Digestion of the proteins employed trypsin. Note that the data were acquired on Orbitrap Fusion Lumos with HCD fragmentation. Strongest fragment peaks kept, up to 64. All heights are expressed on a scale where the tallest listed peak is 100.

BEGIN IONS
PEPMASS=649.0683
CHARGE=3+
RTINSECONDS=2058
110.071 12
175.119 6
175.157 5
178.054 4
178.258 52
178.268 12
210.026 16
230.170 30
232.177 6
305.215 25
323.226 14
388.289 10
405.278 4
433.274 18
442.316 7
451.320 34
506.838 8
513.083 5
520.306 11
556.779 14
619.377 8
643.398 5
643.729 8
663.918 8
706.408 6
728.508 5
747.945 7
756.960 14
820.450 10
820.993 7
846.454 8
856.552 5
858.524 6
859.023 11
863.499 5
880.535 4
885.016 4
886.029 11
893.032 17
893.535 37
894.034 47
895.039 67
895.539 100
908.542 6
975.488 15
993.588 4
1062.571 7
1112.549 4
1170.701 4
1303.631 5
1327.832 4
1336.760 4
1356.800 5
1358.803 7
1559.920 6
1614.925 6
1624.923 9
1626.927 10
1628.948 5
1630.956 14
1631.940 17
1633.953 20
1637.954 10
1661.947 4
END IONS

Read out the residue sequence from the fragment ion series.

A neutral mass of 1944.183 Da follows from the precursor at m/z 649.0683 with charge 3+.

With a proton (1.007) as the starting point, the b ladder from the N-terminus reads:
b1 433.274: +432.267 = Q with the terminal +304.21
b2 520.306: +87.032 = S
b3 619.377: +99.071 = V
b4 706.408: +87.031 = S
b5 820.450: +114.042 = N
b7 1062.571: +242.121 = possibly E + L/I, or N + Q (order not shown)
Delta mass, final b ion to full peptide (MH+ minus water): 864.61 = a mass that would fit K(+304.21) + K(+304.21)

The steps fix (tmtpro)-QSVSN{242.121}{864.61}, where a mass stands for residues that they leave open.

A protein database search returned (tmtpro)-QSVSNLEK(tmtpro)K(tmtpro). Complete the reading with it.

The gap of 242.121 is LE, calculated 242.127.
The gap of 864.61 is K(tmtpro)K(tmtpro), calculated 864.604.
Its calculated mass is 1944.183 Da, and the precursor gives 1944.183.

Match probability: 99%
Annotated peaks: intact tag = 305.215 | a_1 = 405.278 | b_1 = 433.274 | y_2++ = 442.316 | y_1 = 451.320 | y_3++ = 506.838 | b_2 = 520.306 | b_3 = 619.377 | p-NH3+++ = 643.398 | p-NH3+++ isotope = 643.729 | y_6++ = 663.918 | b_4 = 706.408 | b_8++ = 747.945 | b_5 = 820.450 | b_7 = 1062.571